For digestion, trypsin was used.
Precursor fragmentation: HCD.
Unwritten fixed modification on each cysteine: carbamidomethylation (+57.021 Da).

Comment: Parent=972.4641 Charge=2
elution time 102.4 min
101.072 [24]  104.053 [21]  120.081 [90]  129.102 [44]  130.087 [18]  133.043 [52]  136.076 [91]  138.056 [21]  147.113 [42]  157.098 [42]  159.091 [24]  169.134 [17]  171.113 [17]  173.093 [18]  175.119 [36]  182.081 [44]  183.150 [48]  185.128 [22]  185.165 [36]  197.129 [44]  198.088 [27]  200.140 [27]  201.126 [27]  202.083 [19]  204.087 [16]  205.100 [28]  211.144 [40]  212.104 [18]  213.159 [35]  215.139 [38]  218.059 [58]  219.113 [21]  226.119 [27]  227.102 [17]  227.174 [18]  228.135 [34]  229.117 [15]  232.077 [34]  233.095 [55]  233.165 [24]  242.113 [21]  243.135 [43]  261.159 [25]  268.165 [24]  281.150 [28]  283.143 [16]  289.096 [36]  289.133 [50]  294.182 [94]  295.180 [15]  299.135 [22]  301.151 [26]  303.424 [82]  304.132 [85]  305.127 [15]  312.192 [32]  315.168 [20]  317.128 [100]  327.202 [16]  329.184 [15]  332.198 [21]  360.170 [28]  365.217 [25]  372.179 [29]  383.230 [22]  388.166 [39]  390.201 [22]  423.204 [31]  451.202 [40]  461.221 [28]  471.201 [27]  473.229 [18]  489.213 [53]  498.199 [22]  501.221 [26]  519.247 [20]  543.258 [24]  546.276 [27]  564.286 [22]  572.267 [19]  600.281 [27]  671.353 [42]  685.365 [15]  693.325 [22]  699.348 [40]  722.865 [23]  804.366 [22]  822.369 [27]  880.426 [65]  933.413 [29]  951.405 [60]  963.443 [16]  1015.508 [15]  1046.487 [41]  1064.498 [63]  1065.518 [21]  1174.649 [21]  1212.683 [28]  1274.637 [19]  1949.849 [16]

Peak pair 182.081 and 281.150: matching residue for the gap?
The difference is 99.069, which corresponds to valine (V), residue mass 99.068.

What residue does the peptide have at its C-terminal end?
Tyrosine, written Y.

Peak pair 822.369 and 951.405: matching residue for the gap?
Delta = 129.036; match: glutamate (E) (residue mass 129.043).

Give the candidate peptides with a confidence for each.
TMAFLEEELPITACGVY (0.99)

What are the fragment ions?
{"104.053": "immonium M", "120.081": "immonium F", "133.043": "immonium C(cam)", "136.076": "immonium Y", "182.081": "y1", "205.100": "a2", "233.095": "b2", "281.150": "y2", "289.096": "int(ACG)", "294.182": "int(PIT-H2O)", "304.132": "b3", "312.192": "int(PIT)", "317.128": "int(CGV)", "332.198": "int(AFL)", "372.179": "int(LEE)", "383.230": "int(PITA)", "388.166": "int(ACGV)", "390.201": "int(FLE)", "423.204": "a4", "451.202": "b4", "498.199": "y4", "501.221": "int(LEEE)", "519.247": "int(FLEE)", "543.258": "int(PITAC)", "546.276": "b5-H2O", "564.286": "b5", "600.281": "int(PITACG)", "693.325": "b6", "804.366": "b7-H2O", "822.369": "b7", "880.426": "y8", "933.413": "b8-H2O", "951.405": "b8", "1046.487": "b9-H2O", "1064.498": "b9", "1274.637": "b11"}

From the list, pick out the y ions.
y1, y2, y4 and y8.